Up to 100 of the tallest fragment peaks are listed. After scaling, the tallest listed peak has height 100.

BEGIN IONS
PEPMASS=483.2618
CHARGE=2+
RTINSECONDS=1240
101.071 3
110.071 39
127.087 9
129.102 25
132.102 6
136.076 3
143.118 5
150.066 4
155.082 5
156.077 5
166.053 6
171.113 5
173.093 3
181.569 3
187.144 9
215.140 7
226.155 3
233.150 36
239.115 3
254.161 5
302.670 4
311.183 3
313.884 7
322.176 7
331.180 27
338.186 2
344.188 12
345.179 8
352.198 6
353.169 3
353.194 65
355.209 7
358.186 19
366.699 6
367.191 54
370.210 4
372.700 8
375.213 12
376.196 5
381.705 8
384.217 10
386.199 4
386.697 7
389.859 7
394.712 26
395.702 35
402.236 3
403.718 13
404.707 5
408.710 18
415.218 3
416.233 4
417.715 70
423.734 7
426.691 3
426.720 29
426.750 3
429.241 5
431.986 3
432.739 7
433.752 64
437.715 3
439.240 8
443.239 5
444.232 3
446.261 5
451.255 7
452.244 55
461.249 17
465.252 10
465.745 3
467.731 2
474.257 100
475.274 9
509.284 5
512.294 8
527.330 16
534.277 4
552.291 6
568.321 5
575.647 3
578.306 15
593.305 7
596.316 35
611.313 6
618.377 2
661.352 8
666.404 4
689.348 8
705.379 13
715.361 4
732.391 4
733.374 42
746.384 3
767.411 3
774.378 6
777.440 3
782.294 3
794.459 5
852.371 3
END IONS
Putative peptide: TPRPGSHTI
Match confidence: 99%
Other possibilities: none
Mods: none
Formula: C41H68N14O13
Explained intensity: 45%
Bond coverage: 7 of 8
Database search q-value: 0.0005
Protein's organism: Homo sapiens
Annotated peaks:
mz,ion
110.071,imm. H
127.087,PG-CO internal
132.102,y1
155.082,PG internal
171.113,a2
215.140,y2-H2O
233.150,y2
239.115,HT internal
254.161,PR internal
311.183,RPG internal
338.186,b3-NH3
352.198,y3-H2O
355.209,b3
358.186,b7-H2O(2+)
367.191,b7(2+)
370.210,y3
408.710,b8-H2O(2+)
417.715,b8(2+)
423.734,y8-H2O(2+)
432.739,y8(2+)
474.257,p-H2O(2+)
509.284,b5
568.321,a6
578.306,b6-H2O
593.305,y6-H2O
596.316,b6
611.313,y6
705.379,a7
715.361,b7-H2O
733.374,b7
767.411,y7

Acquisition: The sample was taken from Homo sapiens. The study asks whether HLA class I presents immunogenic cryptic peptides from noncoding genomic regions in ovarian cancer. HLA-I immunopeptidomics combined with RNA sequencing was applied to five metastatic ovarian tumors, and prioritized cryptic peptides were tested for stimulation of autologous CD8+ T cells. Recorded for this sample: clinical group: metastatic ovarian cancer; extract: HLA class I immunopeptidome. The spectra come from peptides that were not subjected to protease digestion. Acquired on Orbitrap Eclipse with HCD.